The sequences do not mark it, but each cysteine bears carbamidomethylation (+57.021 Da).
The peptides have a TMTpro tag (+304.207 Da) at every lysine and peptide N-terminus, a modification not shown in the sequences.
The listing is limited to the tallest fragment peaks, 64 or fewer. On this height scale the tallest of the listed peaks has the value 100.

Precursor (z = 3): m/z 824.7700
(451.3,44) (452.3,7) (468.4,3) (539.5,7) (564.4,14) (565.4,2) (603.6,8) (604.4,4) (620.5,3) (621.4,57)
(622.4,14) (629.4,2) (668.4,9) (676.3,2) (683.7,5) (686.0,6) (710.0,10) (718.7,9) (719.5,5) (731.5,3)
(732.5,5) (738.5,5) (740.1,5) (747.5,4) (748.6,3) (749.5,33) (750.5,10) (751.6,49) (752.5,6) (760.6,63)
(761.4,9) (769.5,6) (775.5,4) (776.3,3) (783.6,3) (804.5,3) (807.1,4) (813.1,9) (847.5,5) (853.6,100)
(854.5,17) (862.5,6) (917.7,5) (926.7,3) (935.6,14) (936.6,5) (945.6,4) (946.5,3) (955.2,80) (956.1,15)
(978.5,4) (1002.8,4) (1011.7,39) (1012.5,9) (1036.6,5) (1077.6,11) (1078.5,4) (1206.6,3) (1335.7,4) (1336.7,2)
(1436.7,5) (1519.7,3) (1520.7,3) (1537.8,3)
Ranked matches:
- NDALEMVEETTWQGLK (0.99)
PTMs: only the fixed ones | Molecular formula: C96[13C]14H176N22[15N]4O35S | Intensity explained: 73% | Cleavages seen: 11 of 15 | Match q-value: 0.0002 | Protein: Very long-chain specific acyl-CoA dehydrogenase, mitochondrial (ACADVL, P49748) | Position in protein: 122-137 | Organism: Homo sapiens
Explained peaks:
mz,ion
451.3,y1
452.3,y1 13C
468.4,y5^2
564.4,y2
565.4,y2 13C
621.4,y3
622.4,y3 13C
668.4,b9^2
710.0,b10-18^2
718.7,b10^2
732.5,y4-17
749.5,y4
750.5,y4 13C
760.6,b11-18^2
769.5,b11^2
847.5,b5
853.6,b12-18^2
862.5,b12^2
935.6,y5
936.6,y5 13C
955.2,b14^2
978.5,b6
1011.7,b15^2
1036.6,y6
1077.6,b7
1078.5,b7 13C
1206.6,b8
1335.7,b9
1336.7,b9 13C
1436.7,b10
1519.7,b11-18
1537.8,b11

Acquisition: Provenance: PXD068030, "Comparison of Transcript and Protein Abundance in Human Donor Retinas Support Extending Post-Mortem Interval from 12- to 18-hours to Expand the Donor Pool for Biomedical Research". The material is from Homo sapiens. Peptides were produced with trypsin as the protease. Fragment spectra were generated by CID and measured on Orbitrap Eclipse. Fragment tolerance: 0.5 m/z.